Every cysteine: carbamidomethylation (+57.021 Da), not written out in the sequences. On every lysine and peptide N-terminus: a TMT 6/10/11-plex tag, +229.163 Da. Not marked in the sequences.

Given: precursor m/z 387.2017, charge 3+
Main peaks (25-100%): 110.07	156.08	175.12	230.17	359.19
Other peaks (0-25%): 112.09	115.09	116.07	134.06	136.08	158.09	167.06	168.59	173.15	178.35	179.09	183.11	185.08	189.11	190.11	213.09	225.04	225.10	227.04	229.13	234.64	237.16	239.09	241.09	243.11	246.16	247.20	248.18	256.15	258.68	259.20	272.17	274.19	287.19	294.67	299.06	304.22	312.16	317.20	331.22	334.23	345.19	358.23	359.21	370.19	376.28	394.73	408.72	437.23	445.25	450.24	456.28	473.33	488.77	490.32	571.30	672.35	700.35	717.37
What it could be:
1) SRDEVTSH, probability 99%
Modifications: only the fixed ones
Chemical formula: C44[13C]4H79N14[15N]O18
Precursor mass error: +0.1 ppm
Matched intensity: 51%
Cleavages seen: 7 of 7
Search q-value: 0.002
Organism: Homo sapiens
Measured neutral mass: 1158.583 Da
Peptide ends: one end was not made by the enzyme
Residues the ladder does not order: none
Peaks accounted for:
110.07 imm(H)
112.09 imm(R-NH3)
156.08 y1
225.10 y2-H2O
230.17 tag ion
237.16 b2++
243.11 y2
294.67 b3++
317.20 b1
359.19 b4++
408.72 b5++
450.24 b6-H2O++
456.28 b2-NH3
571.30 b3-NH3
700.35 b4-NH3
717.37 b4

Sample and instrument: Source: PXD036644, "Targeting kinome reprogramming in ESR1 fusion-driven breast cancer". The study's record names Homo sapiens and Mus musculus. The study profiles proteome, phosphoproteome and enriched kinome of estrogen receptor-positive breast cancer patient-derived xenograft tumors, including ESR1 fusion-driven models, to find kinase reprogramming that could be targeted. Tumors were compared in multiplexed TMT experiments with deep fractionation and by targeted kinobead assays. The sample: material: patient-derived xenograft tumor; clinical group: ER-positive breast cancer; fraction: 04. Proteolysis was carried out with trypsin. The peptide ions were fragmented by HCD; the mass spectrometer was LTQ Orbitrap.